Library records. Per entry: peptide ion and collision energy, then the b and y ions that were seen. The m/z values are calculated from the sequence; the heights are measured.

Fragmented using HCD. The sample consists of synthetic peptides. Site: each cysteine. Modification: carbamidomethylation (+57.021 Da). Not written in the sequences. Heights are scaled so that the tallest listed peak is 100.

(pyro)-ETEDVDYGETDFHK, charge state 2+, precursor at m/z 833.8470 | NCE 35
147.113 8 y1
213.087 22 b2
284.172 41 y2
342.130 27 b3
431.240 24 y3
457.157 100 b4
498.725 3 y8^2
546.267 10 y4
556.225 14 b5
647.315 20 y5
671.252 4 b6
776.357 6 y6
833.379 71 y7
996.442 33 y8
1111.469 47 y9
1210.537 5 y10
1325.564 2 y11

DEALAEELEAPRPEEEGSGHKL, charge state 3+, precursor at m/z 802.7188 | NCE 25
245.077 39 b2
316.114 57 b3
429.198 16 b4
500.235 6 b5
629.278 5 b6
668.336 25 y12^2
703.855 23 y13^2
768.376 18 y14^2
824.918 22 y15^2
889.439 24 y16^2
953.961 57 y17^2
989.479 100 y18^2
1000.447 2 b9
1046.021 31 y19^2
1081.540 23 y20^2
1082.511 7 y10

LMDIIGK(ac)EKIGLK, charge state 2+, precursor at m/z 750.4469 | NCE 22
147.113 26 y1
245.132 7 b2
317.218 25 y3
360.159 33 b3
430.302 11 y4
473.243 42 b4
570.871 32 y10^2
586.327 21 b5
628.385 66 y11^2
687.440 8 y6
693.905 20 y12^2
914.567 100 y8
1027.651 46 y9
1183.676 8 b10
1255.762 31 y11
1353.781 24 b12

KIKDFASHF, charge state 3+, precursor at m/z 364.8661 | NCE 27
166.086 80 y1
231.111 7 y4^2
242.186 21 b2
243.158 7 b4^2
303.145 63 y2
304.645 9 y5^2
316.692 3 b5^2
370.281 4 b3
390.177 82 y3
426.206 63 y7^2
461.214 100 y4
464.256 11 b8^2
482.748 83 y8^2
485.308 3 b4
608.283 42 y5
703.414 3 b6
723.310 85 y6
790.446 8 b7
851.405 16 y7